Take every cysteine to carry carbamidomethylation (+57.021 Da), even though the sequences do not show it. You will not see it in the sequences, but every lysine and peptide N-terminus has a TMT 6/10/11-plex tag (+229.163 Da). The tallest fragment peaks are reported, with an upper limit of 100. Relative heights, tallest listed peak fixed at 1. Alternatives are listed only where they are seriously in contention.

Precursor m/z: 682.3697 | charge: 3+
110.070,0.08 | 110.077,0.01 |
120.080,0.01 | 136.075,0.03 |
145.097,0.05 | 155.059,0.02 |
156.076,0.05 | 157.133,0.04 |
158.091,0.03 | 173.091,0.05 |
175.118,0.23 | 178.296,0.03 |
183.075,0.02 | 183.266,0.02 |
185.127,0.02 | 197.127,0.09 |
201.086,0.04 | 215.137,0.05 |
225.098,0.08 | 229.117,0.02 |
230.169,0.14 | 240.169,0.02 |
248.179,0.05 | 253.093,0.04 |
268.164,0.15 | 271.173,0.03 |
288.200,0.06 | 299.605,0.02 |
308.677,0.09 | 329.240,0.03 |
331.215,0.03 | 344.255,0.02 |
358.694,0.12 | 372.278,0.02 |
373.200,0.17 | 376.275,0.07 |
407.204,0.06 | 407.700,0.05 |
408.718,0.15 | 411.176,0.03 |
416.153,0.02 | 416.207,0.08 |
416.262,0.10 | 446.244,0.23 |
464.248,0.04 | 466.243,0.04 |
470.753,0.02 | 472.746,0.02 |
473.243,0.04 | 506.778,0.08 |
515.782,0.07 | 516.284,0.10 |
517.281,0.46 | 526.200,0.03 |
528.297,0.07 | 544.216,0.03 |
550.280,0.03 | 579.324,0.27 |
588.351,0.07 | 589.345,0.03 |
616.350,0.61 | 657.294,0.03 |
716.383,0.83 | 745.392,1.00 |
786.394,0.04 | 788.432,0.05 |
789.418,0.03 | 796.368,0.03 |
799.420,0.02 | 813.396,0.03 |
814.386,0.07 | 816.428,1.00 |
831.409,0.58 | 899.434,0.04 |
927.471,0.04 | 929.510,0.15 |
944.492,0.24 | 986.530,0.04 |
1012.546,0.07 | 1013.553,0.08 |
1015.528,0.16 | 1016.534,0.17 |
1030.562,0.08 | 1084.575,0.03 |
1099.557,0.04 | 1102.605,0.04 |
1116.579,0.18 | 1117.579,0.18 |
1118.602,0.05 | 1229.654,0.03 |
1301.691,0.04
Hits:
1. TDAVEALTALN(deam)HYQIR 99%
PTMs: deamidation on N11 | Calculated mass: 2044.0792 Da | Explained intensity: 80% | Measured neutral mass: 2044.087 Da | Order taken from the database: none
Annotation: 110.070 -> immonium H, 136.075 -> immonium Y, 145.097 -> internal TA-CO, 157.133 -> internal AL-CO, 158.091 -> y1-NH3, 173.091 -> internal TA, 175.118 -> y1, 183.075 -> internal EA-H2O, 185.127 -> internal AL, 197.127 -> internal LT-H2O, 201.086 -> internal EA, 215.137 -> internal LT, 225.098 -> internal N(deam)H-CO, 229.117 -> internal VE, 230.169 -> intact tag, 253.093 -> internal N(deam)H, 271.173 -> y2-NH3, 288.200 -> y2, 331.215 -> b1, 358.694 -> y5²⁺, 416.153 -> internal N(deam)HY, 416.207 -> y6²⁺, 416.262 -> y3, 446.244 -> b2, 472.746 -> y7²⁺, 517.281 -> b3, 544.216 -> internal N(deam)HYQ, 550.280 -> y9-NH3²⁺, 579.324 -> y4, 588.351 -> a4, 616.350 -> b4, 716.383 -> y5, 745.392 -> b5, 788.432 -> a6, 814.386 -> y6-NH3, 816.428 -> b6, 831.409 -> y6, 927.471 -> y7-NH3, 929.510 -> b7, 944.492 -> y7, 1012.546 -> b8-H2O, 1013.553 -> b8-H2O+i, 1015.528 -> y8, 1016.534 -> y8+i, 1030.562 -> b8, 1099.557 -> y9-NH3, 1116.579 -> y9, 1117.579 -> y9+i, 1229.654 -> y10

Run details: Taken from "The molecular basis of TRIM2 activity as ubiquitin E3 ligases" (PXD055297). The study covers Homo sapiens and Mus musculus. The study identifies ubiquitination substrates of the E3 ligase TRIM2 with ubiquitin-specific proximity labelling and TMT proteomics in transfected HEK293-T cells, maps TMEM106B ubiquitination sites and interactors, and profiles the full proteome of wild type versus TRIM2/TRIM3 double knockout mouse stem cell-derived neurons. Experimental condition: method: TMT isobaric labelling, high pH reversed-phase fractionation, nanoLC-MS/MS DDA; fraction: fraction 11. Cleaved with trypsin. Fragmentation: HCD.